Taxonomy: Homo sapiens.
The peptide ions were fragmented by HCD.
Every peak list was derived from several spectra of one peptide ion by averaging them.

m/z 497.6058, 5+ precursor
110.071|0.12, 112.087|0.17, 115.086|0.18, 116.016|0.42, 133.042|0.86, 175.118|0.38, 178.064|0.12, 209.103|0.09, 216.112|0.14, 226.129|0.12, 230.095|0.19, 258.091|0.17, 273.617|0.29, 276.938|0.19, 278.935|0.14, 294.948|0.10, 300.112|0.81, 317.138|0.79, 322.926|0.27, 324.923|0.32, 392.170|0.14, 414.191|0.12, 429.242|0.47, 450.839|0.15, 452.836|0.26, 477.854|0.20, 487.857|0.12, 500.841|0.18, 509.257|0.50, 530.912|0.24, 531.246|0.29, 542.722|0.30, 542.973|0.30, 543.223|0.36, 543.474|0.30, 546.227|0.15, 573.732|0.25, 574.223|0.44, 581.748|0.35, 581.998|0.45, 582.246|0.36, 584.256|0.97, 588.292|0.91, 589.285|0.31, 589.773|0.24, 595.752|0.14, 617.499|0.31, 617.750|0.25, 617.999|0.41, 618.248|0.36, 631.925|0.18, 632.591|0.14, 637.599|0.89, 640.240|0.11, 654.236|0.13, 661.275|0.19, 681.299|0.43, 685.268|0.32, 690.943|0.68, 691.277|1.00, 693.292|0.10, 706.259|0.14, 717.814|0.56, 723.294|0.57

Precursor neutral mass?
2482.993 Da, where the mass equals 5 times (m/z − 1.00728).

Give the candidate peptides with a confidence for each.
C(cam)RPC(cam)C(cam)C(cam)RPC(cam)C(cam)C(cam)LRPVC(cam)GR, 99%

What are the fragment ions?
175.118 (y1), 392.170 (y3), 588.292 (y5), 429.242 (y7++), 509.257 (y8++), 717.814 (y11++), 530.912 (y12+++), 584.256 (y13+++), 637.599 (y14+++), 690.943 (y15+++), 723.294 (y16+++), 317.138 (b2), 414.191 (b3), 574.223 (b4), 654.236 (b9++), 300.112 (b2-NH3), 133.042 (a1), 546.227 (a4), 230.095 (int(PC(cam)-CO)), 258.091 (int(PC(cam))), 112.087 (immonium R-NH3), 531.246 (y12+++ isotope), 589.285 (y5 isotope), 691.277 (y15+++ isotope)